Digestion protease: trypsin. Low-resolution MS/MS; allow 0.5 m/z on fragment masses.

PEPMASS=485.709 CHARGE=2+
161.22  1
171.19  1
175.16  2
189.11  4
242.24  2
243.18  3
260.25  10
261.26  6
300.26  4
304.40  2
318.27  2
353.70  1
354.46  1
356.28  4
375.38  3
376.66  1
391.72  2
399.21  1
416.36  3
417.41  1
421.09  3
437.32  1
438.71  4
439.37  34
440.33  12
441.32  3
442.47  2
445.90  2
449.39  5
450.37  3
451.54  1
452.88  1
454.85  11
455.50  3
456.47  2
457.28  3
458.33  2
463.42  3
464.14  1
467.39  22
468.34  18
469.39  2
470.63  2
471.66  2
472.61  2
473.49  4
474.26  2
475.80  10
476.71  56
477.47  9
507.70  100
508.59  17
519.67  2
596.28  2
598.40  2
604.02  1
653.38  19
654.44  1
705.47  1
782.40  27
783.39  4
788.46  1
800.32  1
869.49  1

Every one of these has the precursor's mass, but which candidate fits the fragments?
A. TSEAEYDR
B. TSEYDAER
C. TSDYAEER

Selected: B, TSEYDAER. Tally of matched b and y ions: 8 for A, 10 for B and 7 for C.

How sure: 99%
Peak assignments:
y_1+ +R 175.16
y_3+ +AE 375.38
y_5+ +YD 653.38
y_6+ +E 782.40
y_6++ 391.72
b_2+ +TS 189.11
b_3+ +E 318.27
b_3-H2O+ 300.26
precursor-H2O++ 476.71
y_5+ 13C 654.44
y_6+ 13C 783.39